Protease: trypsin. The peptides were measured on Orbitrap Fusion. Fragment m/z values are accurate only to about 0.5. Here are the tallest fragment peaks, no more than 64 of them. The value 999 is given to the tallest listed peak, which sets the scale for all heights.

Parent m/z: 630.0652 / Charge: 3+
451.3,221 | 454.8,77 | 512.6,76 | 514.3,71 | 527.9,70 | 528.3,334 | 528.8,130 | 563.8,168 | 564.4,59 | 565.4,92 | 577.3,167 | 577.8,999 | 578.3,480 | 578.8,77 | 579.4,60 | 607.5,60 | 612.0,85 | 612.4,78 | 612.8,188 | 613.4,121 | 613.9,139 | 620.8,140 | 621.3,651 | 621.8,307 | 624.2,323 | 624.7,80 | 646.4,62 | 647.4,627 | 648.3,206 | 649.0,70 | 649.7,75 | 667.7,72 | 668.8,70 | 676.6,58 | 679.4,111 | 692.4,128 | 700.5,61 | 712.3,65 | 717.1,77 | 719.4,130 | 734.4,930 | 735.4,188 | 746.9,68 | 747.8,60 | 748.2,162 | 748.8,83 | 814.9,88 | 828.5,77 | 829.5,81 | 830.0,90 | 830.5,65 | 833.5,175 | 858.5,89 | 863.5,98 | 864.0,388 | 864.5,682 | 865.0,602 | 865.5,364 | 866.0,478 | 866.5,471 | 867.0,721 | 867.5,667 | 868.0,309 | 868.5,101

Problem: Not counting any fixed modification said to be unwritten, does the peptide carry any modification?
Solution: Yes. What should be reported: a TMTpro tag on the N-terminus, a TMTpro tag on K1 and a TMTpro tag on K9.

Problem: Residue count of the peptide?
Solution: 9 amino acid residues.

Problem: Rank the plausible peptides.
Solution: (+304.21)-K(+304.21)GNFVSPVK(+304.21) (0.98)

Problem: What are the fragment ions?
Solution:
y1: 451.3
b4(2+): 528.3
b5(2+): 577.8
b6(2+): 621.3
p-H2O(3+): 624.2
y3: 647.4
y3 isotope: 648.3
b8(2+): 719.4
y4: 734.4
y4 isotope: 735.4
y5: 833.5